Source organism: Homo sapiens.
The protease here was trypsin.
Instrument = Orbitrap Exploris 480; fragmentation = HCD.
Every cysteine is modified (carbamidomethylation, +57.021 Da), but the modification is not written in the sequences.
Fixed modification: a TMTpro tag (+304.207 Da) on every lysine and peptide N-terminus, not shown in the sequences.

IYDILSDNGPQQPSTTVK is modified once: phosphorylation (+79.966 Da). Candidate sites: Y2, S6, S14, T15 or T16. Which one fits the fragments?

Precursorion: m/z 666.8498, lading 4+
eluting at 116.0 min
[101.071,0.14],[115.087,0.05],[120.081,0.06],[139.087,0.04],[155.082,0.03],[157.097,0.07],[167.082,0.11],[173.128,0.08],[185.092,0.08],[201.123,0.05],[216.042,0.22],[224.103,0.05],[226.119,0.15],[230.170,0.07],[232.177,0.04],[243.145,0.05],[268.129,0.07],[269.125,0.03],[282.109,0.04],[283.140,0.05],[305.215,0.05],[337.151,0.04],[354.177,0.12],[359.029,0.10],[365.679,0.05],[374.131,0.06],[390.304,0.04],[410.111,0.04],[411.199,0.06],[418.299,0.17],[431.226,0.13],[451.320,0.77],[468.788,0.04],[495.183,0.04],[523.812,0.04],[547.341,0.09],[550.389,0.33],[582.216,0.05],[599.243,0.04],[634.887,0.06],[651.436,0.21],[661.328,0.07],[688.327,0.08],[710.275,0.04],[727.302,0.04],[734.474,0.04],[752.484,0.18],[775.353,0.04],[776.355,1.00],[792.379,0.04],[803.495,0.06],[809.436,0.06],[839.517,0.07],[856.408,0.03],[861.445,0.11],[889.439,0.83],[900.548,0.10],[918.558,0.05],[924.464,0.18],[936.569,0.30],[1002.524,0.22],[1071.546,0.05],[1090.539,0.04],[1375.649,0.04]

A fit to b3 at 776.355, b4 at 889.439 and b5 at 1002.524 is obtained with Y2 and not with S6. Agreement with b3 at 776.355, b4 at 889.439 and y6 at 936.569 is found for Y2 but not for S14. The fragment evidence, b3 at 776.355, b4 at 889.439 and y6 at 936.569, agrees with Y2 but not with T15. The residue carrying it is Y2: IY[+79.9663]DILSDNGPQQPSTTVK.

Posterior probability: 0.99
Peak annotations:
101.071,imm(Q)
155.082,internal GP
157.097,internal PS-CO
167.082,internal PS-H2O
173.128,internal LS-CO
185.092,internal PS
201.123,internal LS
216.042,imm(Y(ph))
226.119,internal PQ
269.125,internal NGP
283.140,internal GPQ
305.215,tag ion
354.177,internal PQQ
374.131,internal SDNG
390.304,a1
411.199,internal GPQQ
418.299,b1
451.320,y1
468.788,y6 2+
523.812,y7-H2O 2+
550.389,y2
651.436,y3
661.328,b2
734.474,y4-H2O
752.484,y4
776.355,b3
839.517,y5
861.445,a4
889.439,b4
918.558,y6-H2O
936.569,y6
1002.524,b5
1071.546,b6-H2O
1375.649,b9